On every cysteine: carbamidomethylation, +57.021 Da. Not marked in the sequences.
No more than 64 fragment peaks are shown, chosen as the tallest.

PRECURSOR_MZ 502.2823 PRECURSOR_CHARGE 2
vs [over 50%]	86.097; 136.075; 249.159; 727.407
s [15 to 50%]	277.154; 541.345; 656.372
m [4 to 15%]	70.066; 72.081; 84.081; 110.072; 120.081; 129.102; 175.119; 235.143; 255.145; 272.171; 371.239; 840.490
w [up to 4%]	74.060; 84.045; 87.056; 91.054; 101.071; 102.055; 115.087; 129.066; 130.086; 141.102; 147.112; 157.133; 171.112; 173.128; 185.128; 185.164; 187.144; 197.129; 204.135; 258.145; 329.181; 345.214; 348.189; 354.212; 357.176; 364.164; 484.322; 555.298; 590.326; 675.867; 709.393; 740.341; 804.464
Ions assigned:
ion	m/z
immonium P	70.066
immonium V	72.081
immonium L/I	86.097
immonium Y	136.075
int(LA-CO)	157.133
int(GI)	171.112
y1	175.119
int(LA)	185.128
int(VP)	197.129
a2	249.159
y2-NH3	255.145
y2	272.171
b2	277.154
b3	348.189
y3-NH3	354.212
int(LADG)	357.176
y3	371.239
y4	484.322
y5	541.345
y6	656.372
y7-H2O	709.393
y7	727.407
y8	840.490
Best hit: YLADGIVPR - almost certain, 99%
PTMs: none; Elemental formula: C46H74N12O13; Mass error: +0.2 ppm; Explained intensity: 85%; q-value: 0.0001; From protein: Nucleolar protein 56 (TGGT1_247470, A0A125YGZ6); Position in protein: 436-444; Residues the ladder does not order: none

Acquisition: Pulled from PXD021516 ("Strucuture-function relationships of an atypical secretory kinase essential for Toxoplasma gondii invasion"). In terms of species, the sample is from Toxoplasma gondii GT1. Digested with trypsin. Analysis was carried out on Q Exactive Plus.